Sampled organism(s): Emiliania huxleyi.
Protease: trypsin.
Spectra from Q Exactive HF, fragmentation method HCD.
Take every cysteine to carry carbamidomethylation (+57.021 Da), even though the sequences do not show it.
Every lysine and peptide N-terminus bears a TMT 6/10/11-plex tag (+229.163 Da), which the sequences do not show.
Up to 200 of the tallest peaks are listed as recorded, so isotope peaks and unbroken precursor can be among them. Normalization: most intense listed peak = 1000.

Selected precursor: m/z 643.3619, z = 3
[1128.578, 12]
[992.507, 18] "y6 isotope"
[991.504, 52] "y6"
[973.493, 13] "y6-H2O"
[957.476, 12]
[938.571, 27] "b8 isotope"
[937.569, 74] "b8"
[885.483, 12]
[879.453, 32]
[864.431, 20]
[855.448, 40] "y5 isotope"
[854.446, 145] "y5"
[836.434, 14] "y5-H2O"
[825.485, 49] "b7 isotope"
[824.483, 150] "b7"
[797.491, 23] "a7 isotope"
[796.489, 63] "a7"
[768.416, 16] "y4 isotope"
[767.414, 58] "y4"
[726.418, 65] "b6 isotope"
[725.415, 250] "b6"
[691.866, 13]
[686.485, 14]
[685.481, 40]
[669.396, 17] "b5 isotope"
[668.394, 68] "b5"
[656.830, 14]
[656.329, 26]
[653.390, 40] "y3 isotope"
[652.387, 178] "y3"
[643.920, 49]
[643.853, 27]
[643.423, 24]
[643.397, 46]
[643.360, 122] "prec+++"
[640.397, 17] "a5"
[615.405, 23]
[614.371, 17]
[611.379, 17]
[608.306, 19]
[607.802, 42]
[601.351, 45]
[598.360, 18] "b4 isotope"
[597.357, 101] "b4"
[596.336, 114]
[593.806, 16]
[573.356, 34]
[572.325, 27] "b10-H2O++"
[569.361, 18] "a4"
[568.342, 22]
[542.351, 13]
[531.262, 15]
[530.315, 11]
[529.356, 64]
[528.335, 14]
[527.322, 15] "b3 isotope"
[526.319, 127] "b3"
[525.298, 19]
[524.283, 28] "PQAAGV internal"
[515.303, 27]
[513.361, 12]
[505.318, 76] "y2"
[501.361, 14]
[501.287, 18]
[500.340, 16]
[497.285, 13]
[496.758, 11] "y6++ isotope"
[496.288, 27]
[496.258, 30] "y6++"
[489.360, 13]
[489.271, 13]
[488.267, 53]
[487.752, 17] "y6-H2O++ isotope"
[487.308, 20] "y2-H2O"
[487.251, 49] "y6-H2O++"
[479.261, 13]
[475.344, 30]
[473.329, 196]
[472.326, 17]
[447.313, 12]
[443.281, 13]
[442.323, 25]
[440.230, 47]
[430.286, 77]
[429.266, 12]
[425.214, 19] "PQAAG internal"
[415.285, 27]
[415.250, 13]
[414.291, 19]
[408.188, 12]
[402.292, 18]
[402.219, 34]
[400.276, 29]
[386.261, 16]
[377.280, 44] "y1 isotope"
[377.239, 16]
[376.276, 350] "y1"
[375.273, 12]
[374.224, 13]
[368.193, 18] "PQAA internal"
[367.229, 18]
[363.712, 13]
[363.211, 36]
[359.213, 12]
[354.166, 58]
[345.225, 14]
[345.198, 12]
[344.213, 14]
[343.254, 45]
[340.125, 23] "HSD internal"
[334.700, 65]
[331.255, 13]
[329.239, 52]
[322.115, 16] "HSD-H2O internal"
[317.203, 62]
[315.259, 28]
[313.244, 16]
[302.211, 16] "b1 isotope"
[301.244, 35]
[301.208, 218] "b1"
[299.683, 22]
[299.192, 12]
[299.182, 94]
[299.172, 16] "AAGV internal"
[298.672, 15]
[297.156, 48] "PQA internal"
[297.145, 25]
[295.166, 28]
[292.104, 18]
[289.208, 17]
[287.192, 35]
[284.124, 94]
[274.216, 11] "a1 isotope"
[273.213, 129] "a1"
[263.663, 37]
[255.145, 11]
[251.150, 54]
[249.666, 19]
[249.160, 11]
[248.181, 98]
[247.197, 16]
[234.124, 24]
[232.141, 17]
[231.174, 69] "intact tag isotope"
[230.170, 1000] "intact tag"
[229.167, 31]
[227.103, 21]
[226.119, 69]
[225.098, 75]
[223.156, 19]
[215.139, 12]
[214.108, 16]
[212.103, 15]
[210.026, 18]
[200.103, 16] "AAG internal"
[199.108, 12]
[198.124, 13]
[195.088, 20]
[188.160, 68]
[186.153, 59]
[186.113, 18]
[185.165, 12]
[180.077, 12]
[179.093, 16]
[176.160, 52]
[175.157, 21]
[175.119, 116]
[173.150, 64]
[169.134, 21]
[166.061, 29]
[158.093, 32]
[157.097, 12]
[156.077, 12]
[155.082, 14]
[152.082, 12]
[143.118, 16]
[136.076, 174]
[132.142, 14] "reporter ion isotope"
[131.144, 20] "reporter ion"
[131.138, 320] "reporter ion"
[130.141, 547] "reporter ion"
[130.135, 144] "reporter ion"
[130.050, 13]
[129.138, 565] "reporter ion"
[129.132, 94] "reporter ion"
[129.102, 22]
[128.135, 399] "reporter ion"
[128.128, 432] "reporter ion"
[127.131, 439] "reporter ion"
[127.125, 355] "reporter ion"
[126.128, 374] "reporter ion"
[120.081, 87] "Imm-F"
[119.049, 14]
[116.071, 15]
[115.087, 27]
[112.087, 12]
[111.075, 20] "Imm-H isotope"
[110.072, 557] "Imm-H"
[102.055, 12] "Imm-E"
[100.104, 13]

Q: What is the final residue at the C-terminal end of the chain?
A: Lysine (K)

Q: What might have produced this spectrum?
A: APQAAGVIHSDFEK - 0.99

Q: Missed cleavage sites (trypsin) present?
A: No missed sites.

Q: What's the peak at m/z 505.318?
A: Assignment for m/z 505.318: y2, i.e. the last 2 residues (EK), charge 1+.